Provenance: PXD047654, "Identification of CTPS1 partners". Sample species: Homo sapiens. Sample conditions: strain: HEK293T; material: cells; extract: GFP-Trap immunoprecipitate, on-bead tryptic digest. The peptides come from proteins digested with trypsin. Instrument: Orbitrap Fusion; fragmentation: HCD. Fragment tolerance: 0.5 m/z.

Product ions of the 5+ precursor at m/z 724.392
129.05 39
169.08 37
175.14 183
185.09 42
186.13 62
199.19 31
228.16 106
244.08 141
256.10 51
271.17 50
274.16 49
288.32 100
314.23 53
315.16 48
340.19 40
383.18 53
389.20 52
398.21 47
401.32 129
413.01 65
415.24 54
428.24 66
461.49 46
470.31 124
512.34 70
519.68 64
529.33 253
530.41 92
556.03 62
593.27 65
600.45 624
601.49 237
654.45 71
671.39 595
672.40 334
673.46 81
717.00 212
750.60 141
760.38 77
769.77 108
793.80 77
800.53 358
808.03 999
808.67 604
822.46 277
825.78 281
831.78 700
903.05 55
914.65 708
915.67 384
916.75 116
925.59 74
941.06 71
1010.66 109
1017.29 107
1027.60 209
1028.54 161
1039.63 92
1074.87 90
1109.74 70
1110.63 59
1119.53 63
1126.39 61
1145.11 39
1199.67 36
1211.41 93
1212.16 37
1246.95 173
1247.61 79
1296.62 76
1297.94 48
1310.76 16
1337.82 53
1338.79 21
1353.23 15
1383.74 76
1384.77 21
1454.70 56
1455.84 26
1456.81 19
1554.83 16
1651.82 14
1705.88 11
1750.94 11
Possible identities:
1) ANQTKEGLPVALDKHILGFDTGDAVLNEAAQILR	99%
Modified residues: none
Elemental formula: C159H261N45O51
Explained intensity: 67%
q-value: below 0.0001
Order taken from the database: A1-N2, K5-P9, V10-D13, K14-F19
Labelled peaks: 808.03 is b23 3+, 914.65 is y8, 831.78 is b24 3+, 600.45 is y5, 671.39 is y6, 915.67 is y8 13C, 800.53 is y7, 825.78 is b24-H2O 3+ or b24-NH3 3+, 529.33 is y4, 601.49 is y5 13C, 717.00 is b20 3+, 1027.60 is y9, 175.14 is y1, 1246.95 is b24 2+, 1028.54 is y9 13C, 750.60 is b21 3+, 401.32 is y3, 470.31 is b9 2+, 1010.66 is y9-NH3 or a10, 769.77 is b22 3+, 1017.29 is b19 2+, 288.32 is y2, 1211.41 is b23 2+, 530.41 is y4 13C, 1074.87 is b20 2+, 512.34 is y4-NH3, 186.13 is b2, 415.24 is b4, 314.23 is b3, 1337.82 is b13, 271.17 is y2-NH3, 398.21 is b4-NH3, 169.08 is b2-NH3, 1338.79 is b13 13C